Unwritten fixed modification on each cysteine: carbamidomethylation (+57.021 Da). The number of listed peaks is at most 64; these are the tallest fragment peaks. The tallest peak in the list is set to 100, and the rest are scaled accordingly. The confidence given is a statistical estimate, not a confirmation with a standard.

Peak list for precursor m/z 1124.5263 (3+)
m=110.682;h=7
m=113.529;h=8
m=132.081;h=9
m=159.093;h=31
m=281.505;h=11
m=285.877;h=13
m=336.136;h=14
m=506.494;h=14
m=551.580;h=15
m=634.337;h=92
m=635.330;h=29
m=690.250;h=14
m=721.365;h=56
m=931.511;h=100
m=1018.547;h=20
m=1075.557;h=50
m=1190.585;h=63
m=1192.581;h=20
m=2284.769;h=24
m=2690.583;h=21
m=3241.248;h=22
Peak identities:
m/z 634.34: y5
m/z 721.37: y6 +S
m/z 931.51: y8 +PL
m/z 1018.55: y9 +S
m/z 1075.56: y10 +G
m/z 1190.59: y11 +D
m/z 159.09: Imm-W
Proposed peptide: FSWM(+15.99)GLSDLNQEGTWQWVDGSPLSPSFQR - about even

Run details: Source species: Homo sapiens. The protease here was trypsin. Fragmentation was carried out by HCD.